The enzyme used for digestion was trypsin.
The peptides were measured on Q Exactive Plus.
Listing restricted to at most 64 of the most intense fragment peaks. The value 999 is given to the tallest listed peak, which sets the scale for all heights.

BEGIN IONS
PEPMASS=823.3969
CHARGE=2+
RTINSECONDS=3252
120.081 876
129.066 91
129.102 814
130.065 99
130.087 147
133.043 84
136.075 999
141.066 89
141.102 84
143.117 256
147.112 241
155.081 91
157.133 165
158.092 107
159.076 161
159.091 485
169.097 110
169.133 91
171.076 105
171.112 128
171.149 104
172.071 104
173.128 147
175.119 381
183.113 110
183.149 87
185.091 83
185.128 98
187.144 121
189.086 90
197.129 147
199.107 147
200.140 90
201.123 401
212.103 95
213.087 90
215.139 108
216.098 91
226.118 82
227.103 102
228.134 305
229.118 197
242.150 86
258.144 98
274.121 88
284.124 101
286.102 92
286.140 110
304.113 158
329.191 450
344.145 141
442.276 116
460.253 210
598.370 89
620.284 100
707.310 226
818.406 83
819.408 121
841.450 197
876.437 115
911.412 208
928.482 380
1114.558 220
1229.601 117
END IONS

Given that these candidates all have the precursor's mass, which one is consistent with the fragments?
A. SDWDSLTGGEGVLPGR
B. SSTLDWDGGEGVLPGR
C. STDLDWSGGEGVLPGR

The answer is STDLDWSGGEGVLPGR, option C. How many b and y ions does each candidate match? 5 for A, 5 for B and 10 for C.

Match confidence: very high
Peak annotations: 159.09 [Imm-W], 329.19 [y3], 175.12 [y1], 928.48 [y10], 1114.56 [y11], 841.45 [y9], 304.11 [b3], 344.15 [int. DLD], 1229.60 [y12], 442.28 [y4], 286.14 [int. EGV], 158.09 [y1-NH3], 171.08 [b2-H2O], 286.10 [b3-H2O], 189.09 [b2], 598.37 [y6]